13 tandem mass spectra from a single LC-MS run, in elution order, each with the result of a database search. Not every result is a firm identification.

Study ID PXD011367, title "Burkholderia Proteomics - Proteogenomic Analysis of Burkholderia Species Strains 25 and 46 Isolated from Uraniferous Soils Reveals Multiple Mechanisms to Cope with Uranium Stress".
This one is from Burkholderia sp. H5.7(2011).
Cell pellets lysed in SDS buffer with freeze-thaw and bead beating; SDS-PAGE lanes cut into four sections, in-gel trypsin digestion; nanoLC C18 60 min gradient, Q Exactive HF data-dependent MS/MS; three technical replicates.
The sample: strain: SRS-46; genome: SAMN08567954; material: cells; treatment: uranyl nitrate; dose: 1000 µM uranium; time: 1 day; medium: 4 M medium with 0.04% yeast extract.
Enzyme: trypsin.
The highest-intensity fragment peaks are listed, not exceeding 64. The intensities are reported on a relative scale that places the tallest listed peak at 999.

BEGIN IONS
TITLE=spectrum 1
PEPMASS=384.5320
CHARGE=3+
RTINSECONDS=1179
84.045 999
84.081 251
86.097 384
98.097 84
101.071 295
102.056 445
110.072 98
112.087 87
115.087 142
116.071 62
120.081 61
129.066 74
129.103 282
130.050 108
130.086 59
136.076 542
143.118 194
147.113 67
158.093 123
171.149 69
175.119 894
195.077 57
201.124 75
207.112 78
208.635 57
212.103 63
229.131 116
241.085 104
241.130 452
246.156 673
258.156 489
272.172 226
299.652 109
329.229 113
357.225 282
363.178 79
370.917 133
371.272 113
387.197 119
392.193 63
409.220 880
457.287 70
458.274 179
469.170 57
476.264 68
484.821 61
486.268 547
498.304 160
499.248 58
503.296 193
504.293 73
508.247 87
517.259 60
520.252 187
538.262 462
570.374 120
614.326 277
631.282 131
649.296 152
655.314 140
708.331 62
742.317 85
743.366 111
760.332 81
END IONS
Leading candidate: TRVEQEYAR
How sure: 0.99
Mods: none | Monoisotopic mass: 1150.5731 Da | Intensity explained: 65% | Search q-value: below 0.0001
Ions assigned: {"84.045": "imm(E-H2O)", "101.071": "imm(Q)", "102.056": "imm(E)", "112.087": "imm(R-NH3)", "136.076": "imm(Y)", "158.093": "y1-NH3+", "175.119": "y1+", "229.131": "y2-NH3+", "241.130": "b2-NH3+", "246.156": "y2+", "258.156": "b2+", "329.229": "a3+", "357.225": "b3+", "392.193": "y3-NH3+", "409.220": "y3+", "458.274": "a4+", "486.268": "b4+", "517.259": "y8-NH3++", "520.252": "y4-H2O+", "538.262": "y4+", "614.326": "b5+", "649.296": "y5-NH3+", "743.366": "b6+"}

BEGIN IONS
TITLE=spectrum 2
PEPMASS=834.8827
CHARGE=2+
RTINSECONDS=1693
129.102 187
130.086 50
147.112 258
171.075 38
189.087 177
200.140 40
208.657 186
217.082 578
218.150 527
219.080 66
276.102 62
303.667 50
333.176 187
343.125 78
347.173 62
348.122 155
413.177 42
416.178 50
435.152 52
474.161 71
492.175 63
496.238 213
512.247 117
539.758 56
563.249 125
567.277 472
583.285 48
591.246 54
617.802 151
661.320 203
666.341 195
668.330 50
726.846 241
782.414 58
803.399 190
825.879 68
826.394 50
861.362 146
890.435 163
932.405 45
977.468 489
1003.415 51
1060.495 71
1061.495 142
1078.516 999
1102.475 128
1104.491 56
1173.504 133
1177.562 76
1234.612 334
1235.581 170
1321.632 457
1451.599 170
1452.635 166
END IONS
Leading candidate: SDM[+15.9949]AGVTSTHVAYDAK
How sure: 0.90
Mods: oxidation on M3 | Monoisotopic mass: 1667.7461 Da | Intensity explained: 32% | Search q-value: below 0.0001
Ions assigned: {"129.102": "y1-H2O+", "130.086": "y1-NH3+", "147.112": "y1+", "200.140": "y2-H2O+", "218.150": "y2+", "276.102": "int. M[+15.9949]AG", "333.176": "y3+", "496.238": "y4+", "567.277": "y5+", "666.341": "y6+", "803.399": "y7+", "825.879": "p-H2O++", "1003.415": "b10+", "1102.475": "b11+", "1173.504": "b12+", "1451.599": "b14+"}

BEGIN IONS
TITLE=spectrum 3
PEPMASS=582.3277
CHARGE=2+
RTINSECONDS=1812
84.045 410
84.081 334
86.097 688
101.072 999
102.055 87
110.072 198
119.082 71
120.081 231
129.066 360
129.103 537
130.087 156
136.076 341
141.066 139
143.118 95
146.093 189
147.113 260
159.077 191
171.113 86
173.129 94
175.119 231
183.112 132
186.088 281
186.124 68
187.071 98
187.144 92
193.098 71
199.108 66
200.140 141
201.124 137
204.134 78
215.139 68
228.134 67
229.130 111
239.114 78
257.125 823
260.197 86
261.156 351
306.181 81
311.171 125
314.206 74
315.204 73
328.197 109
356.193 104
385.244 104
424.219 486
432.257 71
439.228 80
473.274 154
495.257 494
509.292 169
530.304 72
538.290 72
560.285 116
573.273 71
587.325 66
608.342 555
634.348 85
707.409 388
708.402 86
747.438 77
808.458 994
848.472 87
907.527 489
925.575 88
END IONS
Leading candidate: AGQVTVIAYGGK
How sure: 0.99
Mods: none | Monoisotopic mass: 1162.6346 Da | Intensity explained: 76% | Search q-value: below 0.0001
Ions assigned: {"84.045": "imm(Q-NH3)", "84.081": "imm(K-NH3)", "86.097": "imm(L/I)", "101.072": "a2+", "129.066": "b2+", "129.103": "y1-H2O+", "130.087": "y1-NH3+", "136.076": "imm(Y)", "147.113": "y1+", "173.129": "int. VT-CO", "183.112": "int. VT-H2O", "186.088": "int. GQ", "186.124": "y2-H2O+", "200.140": "int. QV-CO", "201.124": "int. VT", "204.134": "y2+", "228.134": "int. QV", "229.130": "a3+", "239.114": "b3-H2O+", "257.125": "b3+", "261.156": "y3+", "314.206": "int. TVI", "328.197": "a4+", "356.193": "b4+", "385.244": "int. TVIA", "424.219": "y4+", "439.228": "b5-H2O+", "495.257": "y5+", "509.292": "y10-H2O++", "608.342": "y6+", "707.409": "y7+", "808.458": "y8+", "907.527": "y9+"}

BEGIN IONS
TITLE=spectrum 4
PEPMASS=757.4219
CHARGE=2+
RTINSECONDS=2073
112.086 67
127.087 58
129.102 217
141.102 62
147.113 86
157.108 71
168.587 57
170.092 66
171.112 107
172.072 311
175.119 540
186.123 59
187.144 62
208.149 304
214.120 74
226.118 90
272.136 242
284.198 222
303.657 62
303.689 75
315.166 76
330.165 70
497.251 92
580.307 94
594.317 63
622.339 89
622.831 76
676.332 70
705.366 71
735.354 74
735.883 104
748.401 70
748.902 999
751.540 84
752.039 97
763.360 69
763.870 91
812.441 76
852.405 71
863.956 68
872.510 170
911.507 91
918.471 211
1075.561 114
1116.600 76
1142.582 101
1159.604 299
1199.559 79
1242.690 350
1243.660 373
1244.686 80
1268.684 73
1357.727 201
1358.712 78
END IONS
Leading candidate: RDFAIVAVQGPNAR
How sure: 0.99
Mods: none | Monoisotopic mass: 1512.8161 Da | Intensity explained: 43% | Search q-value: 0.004
Ions assigned: {"112.086": "imm(R-NH3)", "157.108": "y1-H2O+", "175.119": "y1+", "272.136": "b2+", "284.198": "int. AIV", "497.251": "y5-NH3+", "748.401": "p-H2O++", "748.902": "p-NH3++", "812.441": "y8+", "872.510": "b8+", "911.507": "y9+", "1242.690": "y12+", "1268.684": "b12+", "1357.727": "y13+"}

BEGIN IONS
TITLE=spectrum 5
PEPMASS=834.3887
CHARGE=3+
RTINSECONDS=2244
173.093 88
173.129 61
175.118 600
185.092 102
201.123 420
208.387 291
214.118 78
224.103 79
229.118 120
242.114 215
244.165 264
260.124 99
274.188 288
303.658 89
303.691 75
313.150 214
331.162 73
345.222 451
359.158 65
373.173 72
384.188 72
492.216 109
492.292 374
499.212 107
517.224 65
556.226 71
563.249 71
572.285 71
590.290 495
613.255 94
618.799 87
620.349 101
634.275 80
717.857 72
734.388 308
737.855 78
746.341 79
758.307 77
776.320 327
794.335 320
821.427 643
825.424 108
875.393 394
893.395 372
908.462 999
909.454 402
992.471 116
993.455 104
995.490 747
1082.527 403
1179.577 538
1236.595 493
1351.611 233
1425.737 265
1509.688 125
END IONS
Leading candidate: TGTAADGGYVVGTDGPSSSSNQFAVR
How sure: 0.99
Mods: none | Monoisotopic mass: 2500.1466 Da | Intensity explained: 77% | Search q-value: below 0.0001
Ions assigned: {"173.093": "int. TA", "175.118": "y1+", "185.092": "int. PS", "242.114": "b3-H2O+", "260.124": "b3+", "274.188": "y2+", "313.150": "b4-H2O+", "331.162": "b4+", "345.222": "y3+", "359.158": "int. TAAD", "373.173": "int. VGTD", "384.188": "b5-H2O+", "492.292": "y4+", "499.212": "b6-H2O+", "517.224": "b6+", "556.226": "b7-H2O+", "590.290": "y11++", "613.255": "b8-H2O+", "618.799": "y12++", "620.349": "y5+", "734.388": "y6+", "746.341": "y15-H2O++", "776.320": "b9-H2O+", "794.335": "b9+", "821.427": "y7+", "875.393": "b10-H2O+", "893.395": "b10+", "908.462": "y8+", "992.471": "b11+", "995.490": "y9+", "1082.527": "y10+", "1179.577": "y11+", "1236.595": "y12+", "1351.611": "y13+", "1509.688": "y15+"}

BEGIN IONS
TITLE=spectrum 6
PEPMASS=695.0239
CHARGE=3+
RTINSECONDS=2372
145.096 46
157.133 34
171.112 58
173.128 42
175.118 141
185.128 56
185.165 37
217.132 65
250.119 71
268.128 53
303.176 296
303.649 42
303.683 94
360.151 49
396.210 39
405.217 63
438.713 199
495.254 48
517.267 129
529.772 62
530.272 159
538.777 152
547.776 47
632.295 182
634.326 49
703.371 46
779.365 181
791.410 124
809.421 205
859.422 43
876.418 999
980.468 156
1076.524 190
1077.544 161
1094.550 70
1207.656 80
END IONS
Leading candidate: KGLHSQASPTSLPFDVDGAR
How sure: 0.90
Mods: none | Monoisotopic mass: 2082.0494 Da | Intensity explained: 79% | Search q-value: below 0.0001
Ions assigned: {"171.112": "int. GL", "175.118": "y1+", "303.176": "y3+", "360.151": "int. PFD", "396.210": "b8-H2O++", "405.217": "b8++", "438.713": "y8++", "495.254": "y9++", "517.267": "y5+", "529.772": "y10-H2O++", "538.777": "y10++", "547.776": "b11++", "632.295": "y6+", "634.326": "b6-NH3+", "779.365": "y7+", "791.410": "b8-H2O+", "809.421": "b8+", "876.418": "y8+", "1076.524": "y10+", "1077.544": "b11-NH3+", "1094.550": "b11+", "1207.656": "b12+"}

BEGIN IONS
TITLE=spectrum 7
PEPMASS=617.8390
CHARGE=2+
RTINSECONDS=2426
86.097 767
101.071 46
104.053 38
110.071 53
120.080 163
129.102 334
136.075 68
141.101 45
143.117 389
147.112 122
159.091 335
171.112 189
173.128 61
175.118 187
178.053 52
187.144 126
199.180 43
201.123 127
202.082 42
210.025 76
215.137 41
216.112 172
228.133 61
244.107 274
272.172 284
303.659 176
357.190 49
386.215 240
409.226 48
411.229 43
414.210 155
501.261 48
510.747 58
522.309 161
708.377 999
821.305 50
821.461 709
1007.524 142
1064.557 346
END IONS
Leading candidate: AVGWIGELHPR
How sure: 0.99
Mods: none | Monoisotopic mass: 1233.6618 Da | Intensity explained: 77% | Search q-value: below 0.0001
Ions assigned: {"86.097": "imm(L/I)", "110.071": "imm(H)", "143.117": "a2+", "159.091": "imm(W)", "171.112": "b2+", "175.118": "y1+", "216.112": "int. GW-CO", "228.133": "b3+", "244.107": "int. GW", "272.172": "y2+", "357.190": "int. GWI", "386.215": "a4+", "409.226": "y3+", "411.229": "y7++", "414.210": "b4+", "522.309": "y4+", "708.377": "y6+", "821.461": "y7+", "1007.524": "y8+", "1064.557": "y9+"}

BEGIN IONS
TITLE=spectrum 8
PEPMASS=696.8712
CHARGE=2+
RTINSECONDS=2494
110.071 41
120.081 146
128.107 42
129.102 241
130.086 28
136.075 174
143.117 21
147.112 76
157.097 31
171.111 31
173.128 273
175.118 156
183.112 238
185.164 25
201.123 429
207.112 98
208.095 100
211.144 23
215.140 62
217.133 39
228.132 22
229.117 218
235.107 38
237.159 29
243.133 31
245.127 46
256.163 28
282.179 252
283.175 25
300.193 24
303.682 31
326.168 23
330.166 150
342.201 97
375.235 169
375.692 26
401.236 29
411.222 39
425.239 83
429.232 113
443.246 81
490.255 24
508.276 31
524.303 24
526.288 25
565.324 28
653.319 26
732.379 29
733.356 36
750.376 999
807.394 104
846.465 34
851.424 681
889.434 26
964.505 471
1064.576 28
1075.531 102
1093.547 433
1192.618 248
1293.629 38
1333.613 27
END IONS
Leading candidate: VTVELTPYDLSR
How sure: 0.99
Mods: none | Monoisotopic mass: 1391.7296 Da | Intensity explained: 78% | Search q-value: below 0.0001
Ions assigned: {"136.075": "imm(Y)", "173.128": "a2+", "175.118": "y1+", "183.112": "b2-H2O+", "201.123": "b2+", "215.140": "int. LT", "229.117": "int. VE", "243.133": "int. EL", "245.127": "y2-NH3+", "282.179": "b3-H2O+", "300.193": "b3+", "330.166": "int. TVE", "342.201": "int. VEL", "375.235": "y3+", "375.692": "y6++", "401.236": "a4+", "411.222": "b4-H2O+", "429.232": "b4+", "443.246": "int. TVEL", "490.255": "y4+", "524.303": "b5-H2O+", "653.319": "y5+", "733.356": "y6-NH3+", "750.376": "y6+", "851.424": "y7+", "964.505": "y8+", "1075.531": "y9-H2O+", "1093.547": "y9+", "1192.618": "y10+"}

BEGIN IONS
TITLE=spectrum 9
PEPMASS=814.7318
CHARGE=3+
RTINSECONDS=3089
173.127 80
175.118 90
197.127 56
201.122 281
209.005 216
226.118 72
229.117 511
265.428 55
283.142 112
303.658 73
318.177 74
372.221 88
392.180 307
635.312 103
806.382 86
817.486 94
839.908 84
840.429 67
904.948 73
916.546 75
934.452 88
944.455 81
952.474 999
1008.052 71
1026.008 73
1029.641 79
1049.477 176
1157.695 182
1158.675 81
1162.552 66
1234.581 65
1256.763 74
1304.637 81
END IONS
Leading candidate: VEYFPGAFLNAAIDKASTENER
How sure: 0.90
Mods: none | Monoisotopic mass: 2441.1863 Da | Intensity explained: 57% | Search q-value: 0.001
Ions assigned: {"175.118": "y1+", "201.122": "a2+", "226.118": "int. PGA", "229.117": "b2+", "392.180": "b3+", "934.452": "y8+", "952.474": "y18++", "1026.008": "y19++", "1049.477": "y9+", "1304.637": "y12+"}

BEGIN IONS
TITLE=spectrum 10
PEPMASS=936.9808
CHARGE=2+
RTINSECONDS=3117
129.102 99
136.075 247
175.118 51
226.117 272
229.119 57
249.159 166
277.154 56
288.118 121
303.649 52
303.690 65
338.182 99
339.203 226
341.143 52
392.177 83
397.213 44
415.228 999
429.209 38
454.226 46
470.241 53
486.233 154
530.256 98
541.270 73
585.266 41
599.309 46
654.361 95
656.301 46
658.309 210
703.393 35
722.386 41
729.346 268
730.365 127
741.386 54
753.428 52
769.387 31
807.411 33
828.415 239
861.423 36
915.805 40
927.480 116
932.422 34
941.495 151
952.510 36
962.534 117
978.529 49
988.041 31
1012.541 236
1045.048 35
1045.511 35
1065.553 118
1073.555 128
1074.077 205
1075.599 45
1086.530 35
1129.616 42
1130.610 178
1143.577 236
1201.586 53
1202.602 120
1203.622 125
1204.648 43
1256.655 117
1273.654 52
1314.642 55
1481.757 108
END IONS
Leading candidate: YLDPQLMALVAGADPGNK
How sure: 0.99
Mods: none | Monoisotopic mass: 1871.9451 Da | Intensity explained: 62% | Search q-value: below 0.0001
Ions assigned: {"129.102": "y1-H2O+", "136.075": "imm(Y)", "226.117": "int. PQ", "249.159": "a2+", "277.154": "b2+", "339.203": "int. PQL", "341.143": "int. DPQ", "392.177": "b3+", "397.213": "y4-H2O+", "415.228": "y4+", "454.226": "int. LDPQ", "470.241": "int. PQLM", "530.256": "y5+", "654.361": "int. PQLMAL", "658.309": "y7+", "729.346": "y8+", "730.365": "b6+", "741.386": "y15++", "828.415": "y9+", "861.423": "b7+", "941.495": "y10+", "1012.541": "y11+", "1045.511": "b9+", "1143.577": "y12+", "1256.655": "y13+", "1481.757": "y15+"}

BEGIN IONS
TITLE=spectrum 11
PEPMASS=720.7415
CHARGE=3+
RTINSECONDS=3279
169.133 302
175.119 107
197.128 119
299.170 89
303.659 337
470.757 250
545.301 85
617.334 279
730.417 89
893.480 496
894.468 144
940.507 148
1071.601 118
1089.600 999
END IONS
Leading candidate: TGEGKTLVATLPVYLNALSGR
How sure: 0.90
Mods: none | Monoisotopic mass: 2159.1950 Da | Intensity explained: 87% | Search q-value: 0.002
Ions assigned: {"169.133": "int. PV-CO", "175.119": "y1+", "197.128": "int. PV", "299.170": "int. LNA", "470.757": "b10-H2O++", "545.301": "y10++", "617.334": "y6+", "730.417": "y7+", "893.480": "y8+", "940.507": "b10-H2O+", "1071.601": "b11+", "1089.600": "y10+"}

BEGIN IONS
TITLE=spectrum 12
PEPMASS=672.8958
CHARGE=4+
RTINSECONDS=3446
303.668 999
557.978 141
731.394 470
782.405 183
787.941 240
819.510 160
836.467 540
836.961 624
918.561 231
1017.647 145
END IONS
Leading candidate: LKANPVPVVVPIGAEEGFKGVVDLIK
How sure: 0.60
Ions assigned: {"557.978": "y16+++", "731.394": "y14++", "787.941": "y15++", "819.510": "b8+", "836.467": "y16++", "918.561": "b9+", "1017.647": "b10+"}

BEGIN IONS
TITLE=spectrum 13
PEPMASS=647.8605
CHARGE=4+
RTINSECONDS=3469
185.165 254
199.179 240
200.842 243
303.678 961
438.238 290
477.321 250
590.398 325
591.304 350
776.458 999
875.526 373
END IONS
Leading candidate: IIIHIADVPTVQHVVNTFTNAASK
How sure: 0.60
Ions assigned: {"199.179": "a2+", "590.398": "b5+", "591.304": "y6+", "776.458": "b7+", "875.526": "b8+"}